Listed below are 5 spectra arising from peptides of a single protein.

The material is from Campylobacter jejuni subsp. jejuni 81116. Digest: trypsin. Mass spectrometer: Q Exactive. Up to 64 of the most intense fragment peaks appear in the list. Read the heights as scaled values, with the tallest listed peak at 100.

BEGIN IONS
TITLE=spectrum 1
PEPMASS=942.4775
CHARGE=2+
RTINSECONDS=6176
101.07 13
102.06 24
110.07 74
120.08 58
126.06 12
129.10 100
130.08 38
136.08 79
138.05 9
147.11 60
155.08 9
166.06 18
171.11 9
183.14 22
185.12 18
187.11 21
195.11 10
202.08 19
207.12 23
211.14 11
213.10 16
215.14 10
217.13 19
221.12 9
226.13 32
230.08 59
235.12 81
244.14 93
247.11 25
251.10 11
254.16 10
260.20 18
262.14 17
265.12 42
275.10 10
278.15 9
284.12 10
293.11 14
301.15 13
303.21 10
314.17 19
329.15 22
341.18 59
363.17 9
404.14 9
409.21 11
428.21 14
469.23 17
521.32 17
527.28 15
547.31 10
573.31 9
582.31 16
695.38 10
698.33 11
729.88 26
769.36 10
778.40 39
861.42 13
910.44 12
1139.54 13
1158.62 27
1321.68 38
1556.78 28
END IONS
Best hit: NDVPHYALLDQATGEIK, firm
Fragment matches:
y1 +K 147.11
y2 +I 260.20
y5 +TGE 547.31
y8 +DQA 861.42
y11 +ALL 1158.62
y12 +Y 1321.68
y13++ +H 729.88
y14++ +P 778.40
b3 +NDV 329.15
b8 910.44
a2 202.08
a3 301.15
LDQA internal 428.21
PHYAL internal 582.31
PHYALL internal 695.38
immonium Q 101.07
immonium E 102.06
immonium H 110.07
immonium Y 136.08

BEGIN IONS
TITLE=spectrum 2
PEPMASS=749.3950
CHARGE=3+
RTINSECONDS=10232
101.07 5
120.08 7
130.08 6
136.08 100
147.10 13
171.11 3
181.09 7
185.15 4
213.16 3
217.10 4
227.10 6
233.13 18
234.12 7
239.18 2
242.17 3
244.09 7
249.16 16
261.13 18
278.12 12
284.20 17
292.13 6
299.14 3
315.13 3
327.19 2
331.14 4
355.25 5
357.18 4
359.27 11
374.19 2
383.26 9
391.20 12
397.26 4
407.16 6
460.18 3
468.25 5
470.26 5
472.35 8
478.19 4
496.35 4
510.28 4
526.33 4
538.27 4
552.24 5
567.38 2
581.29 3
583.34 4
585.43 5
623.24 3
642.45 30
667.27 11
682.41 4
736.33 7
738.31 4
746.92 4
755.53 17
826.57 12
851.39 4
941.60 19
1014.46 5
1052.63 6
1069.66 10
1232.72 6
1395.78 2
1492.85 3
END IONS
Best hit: IYNFSEPYYQDAIGLLVLK, firm
Fragment matches:
y3 +VLK 359.27
y4 +L 472.35
y5 +L 585.43
y6 +G 642.45
y8 +AI 826.57
y9 +D 941.60
y10 +Q 1069.66
y11 +Y 1232.72
y12 +Y 1395.78
y13 +P 1492.85
y13++ 746.92
b3 +IYN 391.20
b4 +F 538.27
b7 +SEP 851.39
b8 +Y 1014.46
y10-NH3 1052.63
y10-H2O++ 526.33
b6-H2O 736.33
a2 249.16
LV internal 213.16
EP internal 227.10
QD internal 244.09
IGL internal 284.20
YQ internal 292.13
QDA internal 315.13
DAIG internal 357.18
YQD internal 407.16
NFSE internal 478.19
PYYQ internal 552.24
PYYQD internal 667.27
PYYQDA internal 738.31
immonium Q 101.07
immonium F 120.08
immonium Y 136.08

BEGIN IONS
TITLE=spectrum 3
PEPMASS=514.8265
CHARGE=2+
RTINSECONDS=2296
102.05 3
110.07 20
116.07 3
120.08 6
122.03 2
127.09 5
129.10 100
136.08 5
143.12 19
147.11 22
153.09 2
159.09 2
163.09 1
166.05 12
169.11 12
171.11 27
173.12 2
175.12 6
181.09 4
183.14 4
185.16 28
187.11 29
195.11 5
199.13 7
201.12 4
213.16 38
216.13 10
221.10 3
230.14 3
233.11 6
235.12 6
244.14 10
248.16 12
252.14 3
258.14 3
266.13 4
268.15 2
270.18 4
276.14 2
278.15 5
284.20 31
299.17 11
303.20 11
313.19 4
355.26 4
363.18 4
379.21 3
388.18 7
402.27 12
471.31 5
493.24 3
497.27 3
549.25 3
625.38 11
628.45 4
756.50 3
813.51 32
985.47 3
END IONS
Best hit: SKGQLIVGVK, firm
Fragment matches:
y1 +K 147.11
y3 +GV 303.20
y4 +V 402.27
y6 +LI 628.45
y7 +Q 756.50
y8 +G 813.51
y9++ +K 471.31
b2 +SK 216.13
y1-H2O 129.10
b5-NH3 497.27

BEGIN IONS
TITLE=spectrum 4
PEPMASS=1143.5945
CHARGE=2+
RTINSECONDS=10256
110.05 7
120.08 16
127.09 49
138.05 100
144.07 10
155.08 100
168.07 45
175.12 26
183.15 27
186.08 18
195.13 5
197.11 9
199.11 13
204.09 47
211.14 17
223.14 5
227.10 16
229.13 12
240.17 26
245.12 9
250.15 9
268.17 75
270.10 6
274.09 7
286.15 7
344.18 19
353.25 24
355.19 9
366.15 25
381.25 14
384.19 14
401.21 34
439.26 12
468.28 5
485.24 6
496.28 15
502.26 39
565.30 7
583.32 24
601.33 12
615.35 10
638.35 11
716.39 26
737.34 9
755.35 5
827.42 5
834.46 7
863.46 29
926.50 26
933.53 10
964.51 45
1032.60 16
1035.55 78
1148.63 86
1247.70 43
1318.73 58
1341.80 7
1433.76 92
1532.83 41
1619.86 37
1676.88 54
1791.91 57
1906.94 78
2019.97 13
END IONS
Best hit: GPLLDNGSVDAVIATFTITPER, good
Fragment matches:
y1 +R 175.12
y3 +PE 401.21
y4 +T 502.26
y5 +I 615.35
y6 +T 716.39
y7 +F 863.46
y8 +T 964.51
y9 +A 1035.55
y10 +I 1148.63
y11 +V 1247.70
y12 +A 1318.73
y13 +D 1433.76
y14 +V 1532.83
y15 +S 1619.86
y16 +G 1676.88
b2 +GP 155.08
b3 +L 268.17
b4 +L 381.25
b5 +D 496.28
y2-H2O 286.15
y3-NH3 384.19
y4-NH3 485.24
b3-H2O 250.15
b8-NH3 737.34
a2 127.09
a3 240.17
a4 353.25
a5 468.28
TP internal 199.11
PL internal 211.14
PE internal 227.10
PLLD internal 439.26
immonium F 120.08

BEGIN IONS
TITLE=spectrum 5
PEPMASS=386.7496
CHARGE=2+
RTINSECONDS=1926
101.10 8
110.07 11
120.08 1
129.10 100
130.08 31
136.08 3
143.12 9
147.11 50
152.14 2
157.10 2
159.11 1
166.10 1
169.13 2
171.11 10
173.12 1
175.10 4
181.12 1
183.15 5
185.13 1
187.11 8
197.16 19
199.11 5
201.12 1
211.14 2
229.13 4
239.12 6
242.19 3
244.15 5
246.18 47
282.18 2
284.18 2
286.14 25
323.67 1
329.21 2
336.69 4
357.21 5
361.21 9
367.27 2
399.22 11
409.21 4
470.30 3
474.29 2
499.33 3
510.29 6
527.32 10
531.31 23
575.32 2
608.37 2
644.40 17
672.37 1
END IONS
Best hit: KIGIDVK, firm
Fragment matches:
y1 +K 147.11
y2 +V 246.18
y3 +D 361.21
y4 +I 474.29
y5 +G 531.31
y6 +I 644.40
b2 +KI 242.19
b5 +GID 527.32
y1-H2O 129.10
y1-NH3 130.08
b3-NH3 282.18
b5-NH3 510.29
b6-H2O 608.37
a5 499.33
IG-CO internal 143.12
IG internal 171.11
GID internal 286.14
IGID internal 399.22

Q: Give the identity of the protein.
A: Major cell-binding factor (peb1A, Q0P9X8).

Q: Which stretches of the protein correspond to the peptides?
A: SKGQLIVGVK (36-45), NDVPHYALLDQATGEIK (46-62), GPLLDNGSVDAVIATFTITPER (94-115), IYNFSEPYYQDAIGLLVLK (118-136), KIGIDVK (169-175).

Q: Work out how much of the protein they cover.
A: Sequence coverage is 29% (75 of 259 residues).